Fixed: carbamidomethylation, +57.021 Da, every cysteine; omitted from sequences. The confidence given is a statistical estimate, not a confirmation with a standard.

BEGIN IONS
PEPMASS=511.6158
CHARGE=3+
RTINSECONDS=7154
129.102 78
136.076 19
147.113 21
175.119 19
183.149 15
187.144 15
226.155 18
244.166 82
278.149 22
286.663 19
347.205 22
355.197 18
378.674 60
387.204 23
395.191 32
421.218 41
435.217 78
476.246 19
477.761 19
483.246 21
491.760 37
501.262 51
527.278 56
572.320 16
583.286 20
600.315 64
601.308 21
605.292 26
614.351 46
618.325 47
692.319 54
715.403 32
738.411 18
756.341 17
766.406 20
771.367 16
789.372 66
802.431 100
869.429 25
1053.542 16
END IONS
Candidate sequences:
#1 EFKNVLSTLEQPK - 99%
Modified residues: none; Formula: C69H113N17O22; Calculated monoisotopic mass: 1531.8246 Da; Explained intensity: 42%; Protein: Large ribosomal subunit protein uL4 (rplD, P61058); Protein positions: 138-150; Precursor neutral mass: 1531.826 Da; Order not shown by the fragments: E1-V5, E10-Q11
Peak identities:
y1-H2O: 129.102
y1: 147.113
y2-H2O: 226.155
y2: 244.166
y3-NH3: 355.197
b3-H2O: 387.204
y4: 501.262
b5-H2O: 600.315
y5: 614.351
b5: 618.325
y6: 715.403
y7: 802.431

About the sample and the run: The sample was sourced from Staphylococcus aureus. Conditions of this sample: material: cytoplasmic proteins; method: label-free nanoLC-MS/MS. Digestion of the proteins employed trypsin.